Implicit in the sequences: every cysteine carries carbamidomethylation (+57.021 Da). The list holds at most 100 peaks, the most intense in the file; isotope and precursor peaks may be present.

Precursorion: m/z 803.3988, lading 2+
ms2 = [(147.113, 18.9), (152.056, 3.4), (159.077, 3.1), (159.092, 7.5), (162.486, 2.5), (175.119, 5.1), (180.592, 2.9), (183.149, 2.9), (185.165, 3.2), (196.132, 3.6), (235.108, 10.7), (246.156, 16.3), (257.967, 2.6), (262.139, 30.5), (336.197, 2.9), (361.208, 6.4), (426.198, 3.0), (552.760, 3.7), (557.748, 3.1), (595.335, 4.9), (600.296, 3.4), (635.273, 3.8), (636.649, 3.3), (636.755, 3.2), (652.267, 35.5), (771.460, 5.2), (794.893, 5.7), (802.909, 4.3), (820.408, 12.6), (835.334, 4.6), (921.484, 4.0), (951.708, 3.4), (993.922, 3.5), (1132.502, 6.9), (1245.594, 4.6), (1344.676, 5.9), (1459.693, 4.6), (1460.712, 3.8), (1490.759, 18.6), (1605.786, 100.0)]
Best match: N(deam)WDFRDPISLVDK
Confidence: near certain
Theoretical neutral mass: 1604.7835 Da
Matched intensity: 59%
Backbone bonds with an ion: 7 of 12
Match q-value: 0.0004
Source protein: Serine/threonine-protein phosphatase Pgam5, mitochondrial (pgam-5, Q09422)
Precursor neutral mass: 1604.783 Da
Assigned peaks:
m/z 1605.79: p
m/z 262.14: y2
m/z 147.11: y1
m/z 1490.76: y12
m/z 159.09: immonium W
m/z 1132.50: b9
m/z 361.21: y3
m/z 794.89: p-17^2
m/z 771.46: y7
m/z 595.34: y10^2
m/z 1459.69: b12
m/z 835.33: b6
m/z 1245.59: b10
m/z 557.75: b9-18^2

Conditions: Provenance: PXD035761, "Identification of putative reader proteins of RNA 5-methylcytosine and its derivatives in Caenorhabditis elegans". Source organism: Caenorhabditis elegans. Sample conditions: material: whole worm lysate, RNA bait pulldown; time: gravid adult; medium: NGM plates with E. coli HB101. Digestion: trypsin. Measured on Q Exactive. Multiply charged fragments may be listed at their singly charged m/z, since the data were charge-deconvoluted.